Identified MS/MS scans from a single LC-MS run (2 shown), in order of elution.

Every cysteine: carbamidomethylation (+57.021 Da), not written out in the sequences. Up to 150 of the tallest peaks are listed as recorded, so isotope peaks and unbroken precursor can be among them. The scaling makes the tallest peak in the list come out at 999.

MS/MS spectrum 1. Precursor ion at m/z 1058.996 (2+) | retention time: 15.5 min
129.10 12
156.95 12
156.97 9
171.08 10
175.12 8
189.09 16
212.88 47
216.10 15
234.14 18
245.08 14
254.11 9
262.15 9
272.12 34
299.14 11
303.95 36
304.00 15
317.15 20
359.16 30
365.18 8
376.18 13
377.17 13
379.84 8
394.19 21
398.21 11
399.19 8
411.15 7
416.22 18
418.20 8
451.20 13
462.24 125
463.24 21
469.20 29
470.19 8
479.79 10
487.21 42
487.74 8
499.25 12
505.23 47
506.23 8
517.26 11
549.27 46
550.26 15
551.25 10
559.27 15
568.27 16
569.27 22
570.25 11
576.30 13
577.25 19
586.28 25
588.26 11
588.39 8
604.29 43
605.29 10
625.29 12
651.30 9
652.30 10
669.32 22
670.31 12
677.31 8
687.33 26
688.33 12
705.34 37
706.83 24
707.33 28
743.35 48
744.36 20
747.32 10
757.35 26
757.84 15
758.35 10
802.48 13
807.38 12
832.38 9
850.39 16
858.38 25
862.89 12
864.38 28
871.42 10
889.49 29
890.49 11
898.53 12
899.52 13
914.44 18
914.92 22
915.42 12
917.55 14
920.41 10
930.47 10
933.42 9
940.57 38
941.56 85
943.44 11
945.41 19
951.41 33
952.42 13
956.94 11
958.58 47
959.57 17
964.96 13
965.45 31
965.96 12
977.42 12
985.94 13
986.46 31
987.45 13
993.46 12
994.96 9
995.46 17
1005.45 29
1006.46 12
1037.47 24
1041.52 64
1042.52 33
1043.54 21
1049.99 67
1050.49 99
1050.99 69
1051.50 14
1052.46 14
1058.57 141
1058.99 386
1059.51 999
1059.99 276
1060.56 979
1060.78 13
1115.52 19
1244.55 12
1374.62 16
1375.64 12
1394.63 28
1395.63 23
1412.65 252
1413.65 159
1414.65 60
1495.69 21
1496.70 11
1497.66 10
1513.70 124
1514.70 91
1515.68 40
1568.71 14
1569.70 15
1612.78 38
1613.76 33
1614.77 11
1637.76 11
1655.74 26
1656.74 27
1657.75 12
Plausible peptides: {"STTSQVTPAEEKDGHSPMSK": "near certain"}
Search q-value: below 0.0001 | Measured neutral mass: 2115.977 Da | Order not shown by the fragments: S1-T2, P8-A9, G14-H15
Interpreted peaks: 129.10 y1-H2O | 171.08 b2-H2O | 189.09 b2 | 216.10 int(SQ) | 234.14 y2 | 272.12 b3-H2O | 299.14 int(TSQ-H2O) | 317.15 int(TSQ) | 359.16 b4-H2O | 365.18 y3 | 377.17 b4 | 416.22 int(TSQV) | 462.24 y4 | 463.24 y4 M+1 | 487.21 b5-H2O | 505.23 b5 | 506.23 b5 M+1 | 549.27 y5 | 576.30 a6 | 586.28 b6-H2O | 604.29 b6 | 605.29 b6 M+1 | 687.33 b7-H2O | 688.33 b7-H2O M+1 | 705.34 b7 | 706.83 y13(2+) | 707.33 b14-H2O(2+) | 743.35 y7 | 744.36 y7 M+1 | 757.35 y14(2+) | 757.84 y14(2+) M+1 | 758.35 y14(2+) M+2 | 858.38 y8 | 914.44 y17(2+) | 933.42 b18-H2O(2+) | 964.96 y18(2+) | 977.42 b19-NH3(2+) | 985.94 b19(2+) | 986.46 y9 | 1049.99 precursor-H2O(2+) | 1050.49 precursor-NH3(2+) | 1050.99 precursor-NH3(2+) M+1 | 1051.50 precursor-NH3(2+) M+2 | 1058.99 precursor(2+) | 1115.52 y10 | 1244.55 y11 | 1374.62 b13 | 1394.63 y13-H2O | 1395.63 y13-H2O M+1 | 1412.65 y13 | 1413.65 y13 M+1 | 1414.65 y13 M+2 | 1495.69 y14-H2O | 1496.70 y14-H2O M+1 | 1513.70 y14 | 1514.70 y14 M+1 | 1568.71 b15 | 1612.78 y15 | 1637.76 b16-H2O | 1655.74 b16 | 1656.74 b16 M+1 | 1657.75 b16 M+2

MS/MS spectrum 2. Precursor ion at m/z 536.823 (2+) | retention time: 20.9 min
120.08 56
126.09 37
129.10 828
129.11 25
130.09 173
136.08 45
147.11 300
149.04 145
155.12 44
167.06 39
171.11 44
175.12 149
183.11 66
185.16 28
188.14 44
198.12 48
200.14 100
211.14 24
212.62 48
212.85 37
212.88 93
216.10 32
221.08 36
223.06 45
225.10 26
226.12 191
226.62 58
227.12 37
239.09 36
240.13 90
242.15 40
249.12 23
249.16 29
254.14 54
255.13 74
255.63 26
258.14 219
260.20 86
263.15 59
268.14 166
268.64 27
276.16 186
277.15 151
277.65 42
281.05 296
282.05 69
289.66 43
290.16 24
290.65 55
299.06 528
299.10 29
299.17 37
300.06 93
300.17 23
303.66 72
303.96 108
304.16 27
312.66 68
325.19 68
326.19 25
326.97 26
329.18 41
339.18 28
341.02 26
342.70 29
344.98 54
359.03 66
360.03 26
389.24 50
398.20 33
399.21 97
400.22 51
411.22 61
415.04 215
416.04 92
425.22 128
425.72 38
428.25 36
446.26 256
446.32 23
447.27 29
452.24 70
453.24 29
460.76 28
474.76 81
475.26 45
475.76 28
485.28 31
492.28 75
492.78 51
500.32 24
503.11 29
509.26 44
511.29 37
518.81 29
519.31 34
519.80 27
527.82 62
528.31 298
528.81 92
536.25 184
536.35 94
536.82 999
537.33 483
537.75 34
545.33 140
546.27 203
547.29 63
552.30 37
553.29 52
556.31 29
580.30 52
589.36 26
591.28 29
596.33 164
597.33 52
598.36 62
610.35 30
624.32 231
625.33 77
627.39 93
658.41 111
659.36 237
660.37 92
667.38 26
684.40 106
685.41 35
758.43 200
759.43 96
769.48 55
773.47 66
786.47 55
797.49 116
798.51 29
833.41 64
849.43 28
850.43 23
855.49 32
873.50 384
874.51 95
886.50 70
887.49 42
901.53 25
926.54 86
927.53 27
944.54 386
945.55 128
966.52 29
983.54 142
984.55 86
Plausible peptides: {"KASQLVGIEK": "near certain"}
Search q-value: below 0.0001 | Measured neutral mass: 1071.631 Da | Order not shown by the fragments: none
Interpreted peaks: 129.10 y1-H2O | 130.09 y1-NH3 | 147.11 y1 | 183.11 b2-NH3 | 200.14 b2 | 258.14 y2-H2O | 276.16 y2 | 329.18 int(SQL) | 342.70 b7(2+) | 389.24 y3 | 398.20 b4-NH3 | 400.22 int(ASQL) | 428.25 y4-H2O | 446.26 y4 | 447.27 y4 M+1 | 511.29 b5-NH3 | 527.82 precursor-H2O(2+) | 528.31 b5 | 536.82 precursor(2+) | 537.33 precursor(2+) M+1 | 545.33 y5 | 610.35 b6-NH3 | 627.39 b6 | 658.41 y6 | 667.38 b7-NH3 | 684.40 b7 | 685.41 b7 M+1 | 786.47 y7 | 797.49 b8 | 855.49 y8-H2O | 873.50 y8 | 874.51 y8 M+1 | 926.54 b9 | 944.54 y9 | 945.55 y9 M+1

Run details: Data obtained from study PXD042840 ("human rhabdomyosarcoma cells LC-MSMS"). The sample was prepared from Homo sapiens. Cells lysed in 8 M urea, reduced, alkylated with iodoacetamide, trypsin digested, C18 desalted; nanoLC on C18 column, Q Exactive HF-X, positive DDA top 40 HCD, m/z 350-1500, label-free. The sample: run type: blank. The digesting enzyme was trypsin. Frag. method: HCD.